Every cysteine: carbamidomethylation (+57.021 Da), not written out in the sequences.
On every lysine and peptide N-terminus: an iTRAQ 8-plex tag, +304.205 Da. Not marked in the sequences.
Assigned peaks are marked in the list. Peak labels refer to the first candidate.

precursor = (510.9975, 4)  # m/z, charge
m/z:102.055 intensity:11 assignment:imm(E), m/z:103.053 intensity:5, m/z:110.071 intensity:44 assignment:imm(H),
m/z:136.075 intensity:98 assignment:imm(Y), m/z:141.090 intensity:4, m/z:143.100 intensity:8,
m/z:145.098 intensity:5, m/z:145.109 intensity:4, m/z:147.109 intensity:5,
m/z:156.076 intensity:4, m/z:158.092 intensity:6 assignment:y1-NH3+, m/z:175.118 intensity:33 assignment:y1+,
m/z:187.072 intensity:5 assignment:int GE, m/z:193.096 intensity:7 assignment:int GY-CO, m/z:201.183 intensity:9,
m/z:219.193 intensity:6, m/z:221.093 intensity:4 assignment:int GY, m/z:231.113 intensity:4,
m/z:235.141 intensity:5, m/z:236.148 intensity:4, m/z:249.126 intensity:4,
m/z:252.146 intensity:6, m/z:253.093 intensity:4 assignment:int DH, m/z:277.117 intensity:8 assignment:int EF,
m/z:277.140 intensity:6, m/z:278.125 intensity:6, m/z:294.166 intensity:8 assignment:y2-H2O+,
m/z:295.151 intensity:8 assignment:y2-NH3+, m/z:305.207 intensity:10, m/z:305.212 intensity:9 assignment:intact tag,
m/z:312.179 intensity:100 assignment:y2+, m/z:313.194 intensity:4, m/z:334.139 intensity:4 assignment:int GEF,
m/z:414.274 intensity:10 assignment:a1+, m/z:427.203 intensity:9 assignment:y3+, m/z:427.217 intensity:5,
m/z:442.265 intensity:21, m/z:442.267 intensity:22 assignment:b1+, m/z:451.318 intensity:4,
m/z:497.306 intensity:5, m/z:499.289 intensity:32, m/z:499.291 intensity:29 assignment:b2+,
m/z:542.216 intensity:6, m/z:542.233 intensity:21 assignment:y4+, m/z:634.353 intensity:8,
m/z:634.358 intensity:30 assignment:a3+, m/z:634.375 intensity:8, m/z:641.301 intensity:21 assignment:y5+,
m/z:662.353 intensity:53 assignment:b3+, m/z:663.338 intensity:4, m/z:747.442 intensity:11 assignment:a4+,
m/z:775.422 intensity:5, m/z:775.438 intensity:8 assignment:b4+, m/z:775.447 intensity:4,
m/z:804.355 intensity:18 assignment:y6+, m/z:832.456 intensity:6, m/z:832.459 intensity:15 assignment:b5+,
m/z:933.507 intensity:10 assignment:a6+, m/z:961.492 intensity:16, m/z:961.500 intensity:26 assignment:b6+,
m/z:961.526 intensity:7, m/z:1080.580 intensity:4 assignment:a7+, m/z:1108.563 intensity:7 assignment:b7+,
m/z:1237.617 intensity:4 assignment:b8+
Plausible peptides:
#1 HGYIGEFEYVDDHR, near certain
Mods: only the fixed ones; Formula: C85[13C]7H129N24[15N]O28; Calculated mass: 2039.9644 Da; Precursor mass error: -1.7 ppm; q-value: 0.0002

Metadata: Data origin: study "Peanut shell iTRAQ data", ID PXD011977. Biological source: Arachis hypogaea. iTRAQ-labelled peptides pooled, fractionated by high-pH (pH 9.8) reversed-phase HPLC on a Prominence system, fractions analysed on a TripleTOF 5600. Experimental condition: run type: fraction series; material: shell; extract: high-pH reversed-phase peptide fraction; itraq channels: mixed treatment conditions. Cleavage enzyme: trypsin. Acquisition was done on TripleTOF 5600.